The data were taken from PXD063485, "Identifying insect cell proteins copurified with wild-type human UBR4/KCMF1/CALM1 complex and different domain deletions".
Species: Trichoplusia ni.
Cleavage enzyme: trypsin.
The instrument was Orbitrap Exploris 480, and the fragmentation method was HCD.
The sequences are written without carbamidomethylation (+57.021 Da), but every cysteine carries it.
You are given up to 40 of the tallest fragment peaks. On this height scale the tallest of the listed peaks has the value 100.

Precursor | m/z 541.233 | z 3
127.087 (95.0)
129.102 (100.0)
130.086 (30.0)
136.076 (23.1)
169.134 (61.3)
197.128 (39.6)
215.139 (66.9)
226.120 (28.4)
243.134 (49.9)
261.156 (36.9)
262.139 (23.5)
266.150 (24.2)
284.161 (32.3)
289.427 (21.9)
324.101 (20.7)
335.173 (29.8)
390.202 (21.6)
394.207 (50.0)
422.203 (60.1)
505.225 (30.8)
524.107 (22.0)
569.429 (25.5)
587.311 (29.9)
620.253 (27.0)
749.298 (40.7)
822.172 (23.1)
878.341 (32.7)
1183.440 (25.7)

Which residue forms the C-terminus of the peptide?
Lysine (K).

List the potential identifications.
LEPVSSMEEDDENK
Assignment confidence: 0.99
Close rivals: none

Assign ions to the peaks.
y2 at 261.156; y3 at 390.202; y4 at 505.225; y5 at 620.253; y6 at 749.298; y7 at 878.341; y10 at 1183.440; b2 at 243.134; y1-H2O at 129.102; y1-NH3 at 130.086; a2 at 215.139; internal PVS-H2O at 266.150; internal PVS at 284.161

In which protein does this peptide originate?
Kinesin-like protein KIF20B isoform X1 (LOC113499871, A0A7E5W7P1), residues 1221 to 1234.

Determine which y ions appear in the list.
y2, y3, y4, y5, y6, y7 and y10.

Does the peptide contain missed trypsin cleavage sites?
None were missed.

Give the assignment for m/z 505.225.
m/z 505.225 is due to y4, that is, the last 4 residues (DENK), charge 1+.